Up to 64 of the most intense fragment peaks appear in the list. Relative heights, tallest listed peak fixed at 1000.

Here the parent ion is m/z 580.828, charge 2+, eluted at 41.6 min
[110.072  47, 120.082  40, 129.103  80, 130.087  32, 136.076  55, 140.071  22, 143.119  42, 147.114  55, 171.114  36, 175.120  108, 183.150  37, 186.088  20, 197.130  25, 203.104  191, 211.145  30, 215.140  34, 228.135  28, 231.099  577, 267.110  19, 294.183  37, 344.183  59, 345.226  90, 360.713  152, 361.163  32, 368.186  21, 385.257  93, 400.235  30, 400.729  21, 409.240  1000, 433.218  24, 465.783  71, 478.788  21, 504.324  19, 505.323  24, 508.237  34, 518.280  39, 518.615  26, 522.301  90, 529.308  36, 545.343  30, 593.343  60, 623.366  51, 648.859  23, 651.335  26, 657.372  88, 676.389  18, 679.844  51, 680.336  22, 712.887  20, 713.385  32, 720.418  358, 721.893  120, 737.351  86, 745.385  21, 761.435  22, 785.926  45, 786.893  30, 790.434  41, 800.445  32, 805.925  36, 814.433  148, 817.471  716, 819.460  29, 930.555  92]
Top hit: TELPPTHPIR, 99%
Modifications: none; Molecular formula: C52H85N15O15; Bond coverage: 6 of 9; Protein's organism: Homo sapiens; Order taken from the database: T1-E2, T6-H7, P8-I9
Matched peaks:
409.24 → y7(2+)
817.47 → y7
231.10 → b2
720.42 → y6
203.10 → a2
360.71 → y6(2+)
175.12 → y1
385.26 → y3
930.56 → y8
465.78 → y8(2+)
344.18 → b3
623.37 → y5
110.07 → immonium H
183.15 → internal LP-CO
800.45 → y7-NH3
211.15 → internal LP
400.24 → y7-H2O(2+)
433.22 → internal PPTH
400.73 → y7-NH3(2+)

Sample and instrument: The sample was sourced from Homo sapiens. Frag. method: HCD.